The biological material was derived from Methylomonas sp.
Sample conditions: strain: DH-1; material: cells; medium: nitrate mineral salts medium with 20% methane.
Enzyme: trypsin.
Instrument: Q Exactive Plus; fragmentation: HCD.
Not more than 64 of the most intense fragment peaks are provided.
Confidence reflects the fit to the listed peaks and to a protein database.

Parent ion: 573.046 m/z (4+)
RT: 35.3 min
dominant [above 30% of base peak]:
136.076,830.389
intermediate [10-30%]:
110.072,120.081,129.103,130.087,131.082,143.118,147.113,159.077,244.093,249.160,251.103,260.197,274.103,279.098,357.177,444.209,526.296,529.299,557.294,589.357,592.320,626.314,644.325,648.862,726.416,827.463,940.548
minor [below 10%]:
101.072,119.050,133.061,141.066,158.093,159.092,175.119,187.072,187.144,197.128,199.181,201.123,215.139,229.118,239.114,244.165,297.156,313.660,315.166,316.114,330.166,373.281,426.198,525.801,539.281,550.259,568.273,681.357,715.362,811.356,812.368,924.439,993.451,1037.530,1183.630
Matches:
  KGEEISADYLDQLTHSELLK [0.99]
Modifications: none; Elemental formula: C100H161N25O36; Intensity explained: 84%; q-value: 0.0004
Explained peaks: y1 147.11, y2 260.20, y3 373.28, y3++ 187.14, y5 589.36, y6 726.42, y7 827.46, y8 940.55, y10 1183.63, y10++ 592.32, y11++ 648.86, b3 315.17, b4 444.21, b5 557.29, b6 644.33, b7 715.36, b8 830.39, b9 993.45, y1-H2O 129.10, y1-NH3 130.09, y9-H2O++ 525.80, y9-NH3++ 526.30, b3-H2O 297.16, b4-H2O 426.20, b5-H2O 539.28, b6-H2O 626.31, b6-H2O++ 313.66, a5 529.30, int(SA-CO) 131.08, int(SA-H2O) 141.07, int(SA) 159.08, int(GE) 187.07, int(LT-H2O) 197.13, int(IS) 201.12, int(LT) 215.14, int(LD) 229.12, int(TH) 239.11, int(DQ) 244.09, int(DY-CO) 251.10, int(SAD) 274.10, int(DY) 279.10, int(GEE) 316.11, int(EIS) 330.17, int(LDQ) 357.18, Q immonium 101.07, H immonium 110.07, Y immonium 136.08